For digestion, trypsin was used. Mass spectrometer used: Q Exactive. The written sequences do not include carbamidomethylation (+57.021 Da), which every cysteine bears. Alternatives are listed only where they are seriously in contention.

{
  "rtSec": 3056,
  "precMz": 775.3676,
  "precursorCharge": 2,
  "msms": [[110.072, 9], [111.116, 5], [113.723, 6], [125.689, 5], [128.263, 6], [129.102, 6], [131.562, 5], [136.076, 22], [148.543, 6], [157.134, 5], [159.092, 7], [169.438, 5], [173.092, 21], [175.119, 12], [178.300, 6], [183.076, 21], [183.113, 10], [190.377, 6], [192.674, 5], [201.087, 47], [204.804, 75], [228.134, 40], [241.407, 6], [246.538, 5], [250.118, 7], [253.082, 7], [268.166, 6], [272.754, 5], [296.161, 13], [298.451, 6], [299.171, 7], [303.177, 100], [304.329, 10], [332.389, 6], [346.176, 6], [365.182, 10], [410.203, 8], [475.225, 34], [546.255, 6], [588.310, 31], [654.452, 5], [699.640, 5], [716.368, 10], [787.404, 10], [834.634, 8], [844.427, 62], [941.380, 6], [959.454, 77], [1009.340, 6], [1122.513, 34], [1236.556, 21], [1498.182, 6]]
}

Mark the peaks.
136.08 imm Y; 173.09 a(2); 175.12 y(1); 183.08 b(2)-H2O; 201.09 b(2); 228.13 internal LN; 296.16 b(3)-H2O; 299.17 internal ALN; 303.18 y(2); 410.20 b(4)-H2O; 475.23 y(4); 588.31 y(5); 716.37 y(6); 787.40 y(7); 844.43 y(8); 959.45 y(9); 1122.51 y(10); 1236.56 y(11)

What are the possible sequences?
EALNYDGAQLGDQR [99%]

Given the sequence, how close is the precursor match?
The calculated value is m/z 775.3657, and the resulting error is +2.4 ppm.